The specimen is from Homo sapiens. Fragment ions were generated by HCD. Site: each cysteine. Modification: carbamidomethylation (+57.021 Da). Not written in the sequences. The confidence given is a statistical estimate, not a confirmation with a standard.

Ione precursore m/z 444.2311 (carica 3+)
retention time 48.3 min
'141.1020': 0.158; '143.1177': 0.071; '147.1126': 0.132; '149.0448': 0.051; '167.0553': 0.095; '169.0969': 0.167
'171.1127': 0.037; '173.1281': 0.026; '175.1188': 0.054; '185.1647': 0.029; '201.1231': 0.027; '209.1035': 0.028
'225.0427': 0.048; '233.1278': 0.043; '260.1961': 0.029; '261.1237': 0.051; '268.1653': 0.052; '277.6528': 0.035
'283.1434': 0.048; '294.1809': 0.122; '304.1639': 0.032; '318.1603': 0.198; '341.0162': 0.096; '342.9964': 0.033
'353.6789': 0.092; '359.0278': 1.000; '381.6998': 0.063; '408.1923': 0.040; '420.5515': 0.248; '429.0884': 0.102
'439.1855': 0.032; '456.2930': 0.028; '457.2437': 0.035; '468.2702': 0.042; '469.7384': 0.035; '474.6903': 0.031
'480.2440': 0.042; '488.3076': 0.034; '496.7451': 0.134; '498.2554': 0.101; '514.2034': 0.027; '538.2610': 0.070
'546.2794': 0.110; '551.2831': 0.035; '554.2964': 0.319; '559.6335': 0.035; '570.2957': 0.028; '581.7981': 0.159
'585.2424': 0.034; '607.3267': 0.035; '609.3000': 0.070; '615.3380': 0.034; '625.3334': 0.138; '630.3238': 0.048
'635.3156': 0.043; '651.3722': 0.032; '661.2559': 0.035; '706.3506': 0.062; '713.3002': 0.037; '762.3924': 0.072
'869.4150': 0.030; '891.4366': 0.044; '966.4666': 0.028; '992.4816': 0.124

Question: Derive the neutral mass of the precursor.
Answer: Multiplying (m/z − 1.00728) by 3 gives a neutral mass of 1329.671 Da.

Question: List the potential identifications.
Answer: APAVTQ[Deamidated]HAPYFK
Confidence: 0.99
Competing matches: none

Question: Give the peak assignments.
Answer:
554.30,y4
420.55,y11^3
169.10,b2
581.80,y10^2
141.10,a2
625.33,y5
496.75,y8^2
147.11,y1
992.48,y8
294.18,y2
546.28,y9^2
498.26,int. PAVTQ[Deamidated]
353.68,b7^2
762.39,y6
381.70,y6^2
706.35,b7
268.17,int. PAV
630.32,y11^2
891.44,y7
635.32,int. PAVTQ[Deamidated]H
408.19,int. PYF
457.24,y3
551.28,b6-H2O
277.65,y4^2